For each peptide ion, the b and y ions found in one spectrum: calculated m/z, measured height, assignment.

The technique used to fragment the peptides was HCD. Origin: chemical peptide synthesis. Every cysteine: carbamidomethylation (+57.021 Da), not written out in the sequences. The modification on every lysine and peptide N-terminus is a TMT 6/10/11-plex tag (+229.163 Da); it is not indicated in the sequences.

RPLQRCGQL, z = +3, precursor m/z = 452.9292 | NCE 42
132.102, 51% [y1]
193.639, 31% [b1(2+)]
298.708, 22% [b3(2+)]
362.737, 39% [b4(2+)]
386.271, 11% [b1]
440.788, 30% [b5(2+)]
486.258, 7% [y8(2+)]
549.314, 100% [b7(2+)]
596.408, 6% [b3]
724.467, 12% [b4]
761.372, 19% [y6]
971.509, 34% [y8]

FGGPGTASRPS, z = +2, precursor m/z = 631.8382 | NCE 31
203.103, 33% [y2]
359.204, 1% [y3]
377.239, 26% [b1]
434.260, 10% [b2]
446.236, 3% [y4]
491.282, 14% [b3]
530.790, 100% [b9(2+)]
579.317, 15% [b10(2+)]
588.334, 34% [b4]
618.321, 2% [y6]
645.356, 6% [b5]
675.342, 1% [y7]
746.403, 8% [b6]
772.395, 8% [y8]
817.441, 8% [b7]
829.416, 5% [y9]
886.438, 20% [y10]
904.473, 4% [b8]

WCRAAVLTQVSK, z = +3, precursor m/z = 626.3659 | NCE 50
366.694, 53% [b3(2+)]
376.276, 73% [y1]
402.213, 17% [b4(2+)]
416.250, 63% [b1]
437.731, 27% [b5(2+)]
463.308, 100% [y2]
487.266, 19% [b6(2+)]
543.808, 9% [b7(2+)]
562.376, 34% [y3]
576.280, 42% [b2]
594.331, 10% [b8(2+)]
732.381, 15% [b3]
791.482, 7% [y5]
803.418, 10% [b4]
874.456, 19% [b5]
973.524, 13% [b6]
1086.608, 8% [b7]
1187.656, 5% [b8]